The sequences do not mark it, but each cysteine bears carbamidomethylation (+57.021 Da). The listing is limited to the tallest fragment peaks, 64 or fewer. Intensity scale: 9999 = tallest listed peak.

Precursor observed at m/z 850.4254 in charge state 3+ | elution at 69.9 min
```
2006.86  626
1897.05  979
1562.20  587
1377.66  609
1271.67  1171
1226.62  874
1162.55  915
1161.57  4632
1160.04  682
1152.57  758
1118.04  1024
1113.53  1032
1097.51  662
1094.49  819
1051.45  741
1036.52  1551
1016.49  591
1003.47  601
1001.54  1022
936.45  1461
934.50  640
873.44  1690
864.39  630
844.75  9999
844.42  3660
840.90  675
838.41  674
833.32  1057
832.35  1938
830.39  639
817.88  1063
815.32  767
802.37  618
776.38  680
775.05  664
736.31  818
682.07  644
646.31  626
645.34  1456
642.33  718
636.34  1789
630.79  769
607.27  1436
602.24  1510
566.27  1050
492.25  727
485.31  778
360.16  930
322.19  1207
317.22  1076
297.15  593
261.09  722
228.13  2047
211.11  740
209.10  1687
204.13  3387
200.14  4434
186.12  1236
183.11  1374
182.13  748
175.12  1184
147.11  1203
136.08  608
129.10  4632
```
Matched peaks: y1-H2O+ at 129.10, immonium Y at 136.08, y1+ at 147.11, y2-H2O+ at 186.12, a2+ at 200.14, y2+ at 204.13, b2-NH3+ at 211.11, b2+ at 228.13, b3-H2O+ at 297.15, y3+ at 317.22, y5+ at 485.31, b11-H2O++ at 630.79, y12++ at 636.34, y6+ at 645.34, b15-NH3++ at 830.39, precursor-H2O+++ at 844.42, precursor-NH3+++ at 844.75, y8+ at 873.44, y9+ at 1001.54, y19++ at 1036.52, y20++ at 1118.04, y21-H2O++ at 1152.57, y21++ at 1161.57, y12+ at 1271.67
Best candidate: QVSYTVVRDDN[Deamidated]GNVKLDCPAIGK
Estimated probability: 0.90
Lower-ranked matches: none found
Modified residues: deamidation on N11; Molecular formula: C108H177N31O38S; Monoisotopic mass: 2548.2592 Da; Intensity explained: 59%; Protein's organism: Marchantia polymorpha; Observed mass: 2548.254 Da

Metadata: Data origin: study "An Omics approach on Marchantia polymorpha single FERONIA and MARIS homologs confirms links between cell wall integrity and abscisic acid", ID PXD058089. Species of origin: Marchantia polymorpha. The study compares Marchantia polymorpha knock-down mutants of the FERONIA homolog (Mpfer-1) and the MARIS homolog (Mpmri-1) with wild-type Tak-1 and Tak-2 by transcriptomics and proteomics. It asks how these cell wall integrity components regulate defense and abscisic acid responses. Recorded for this sample: run type: fraction series; material: thallus with rhizoids; pooled conditions: Tak-1, Tak-2, Mpfer-1, Mpmri-1; extract: strong cation exchange fractionation; fraction: SCX fraction 7. Digestion: trypsin. Instrument: Q Exactive Plus (fragmentation by HCD).